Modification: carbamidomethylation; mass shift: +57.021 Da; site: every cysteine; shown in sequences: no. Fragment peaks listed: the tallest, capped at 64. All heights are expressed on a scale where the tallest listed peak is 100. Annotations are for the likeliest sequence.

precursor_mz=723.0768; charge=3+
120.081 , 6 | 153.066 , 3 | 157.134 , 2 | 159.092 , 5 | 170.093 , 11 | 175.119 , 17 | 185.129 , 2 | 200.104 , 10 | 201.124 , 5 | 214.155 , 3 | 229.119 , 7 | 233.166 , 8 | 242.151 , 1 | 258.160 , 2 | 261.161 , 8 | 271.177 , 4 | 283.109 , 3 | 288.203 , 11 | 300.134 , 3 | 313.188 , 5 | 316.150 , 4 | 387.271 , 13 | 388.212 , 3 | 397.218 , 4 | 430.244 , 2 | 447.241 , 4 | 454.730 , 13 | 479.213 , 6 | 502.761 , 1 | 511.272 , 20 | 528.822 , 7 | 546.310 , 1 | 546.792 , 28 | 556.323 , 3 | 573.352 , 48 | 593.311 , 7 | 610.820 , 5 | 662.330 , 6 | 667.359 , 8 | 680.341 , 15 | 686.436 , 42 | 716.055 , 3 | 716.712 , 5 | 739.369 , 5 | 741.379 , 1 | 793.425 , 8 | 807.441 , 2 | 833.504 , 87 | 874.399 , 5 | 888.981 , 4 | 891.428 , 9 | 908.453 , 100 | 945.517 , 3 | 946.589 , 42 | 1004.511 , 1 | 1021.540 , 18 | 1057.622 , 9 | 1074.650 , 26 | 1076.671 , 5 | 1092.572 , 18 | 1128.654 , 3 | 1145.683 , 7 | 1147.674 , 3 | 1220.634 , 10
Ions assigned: {"175.119": "y1", "288.203": "y2", "387.271": "y3", "573.352": "y4", "686.436": "y5", "833.504": "y6", "946.589": "y7", "1074.650": "y8", "1145.683": "y9", "271.177": "y2-17", "556.323": "y4-17", "1057.622": "y8-17", "1128.654": "y9-17", "300.134": "b2-18", "891.428": "b7-18", "1004.511": "b8-18", "157.134": "LA-28 internal", "185.129": "LA internal", "200.104": "AQ internal", "201.124": "SL internal", "214.155": "QL-28 internal", "229.119": "LD internal", "233.166": "FI-28 internal", "242.151": "QL internal", "261.161": "FI internal", "313.188": "LAQ internal", "316.150": "SLD internal", "447.241": "FIW internal", "479.213": "YSLD internal", "546.310": "FIWV internal", "120.081": "Imm-F", "159.092": "Imm-W"}
Ranking:
1. (ac)-QFIYSLDLAQLFIWVLR | probable, 90%
Modified residues: acetylation on the N-terminus
Formula: C107H159N23O25
Monoisotopic mass: 2166.1877 Da
Protein: GDP-L-fucose synthase (GFUS, Q13630)
Position in protein: 216-232
Species: Homo sapiens
Order not fixed by the main ion series: Q1-L8

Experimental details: Sample from Homo sapiens. The digestion used trypsin. MS/MS fragmentation: HCD.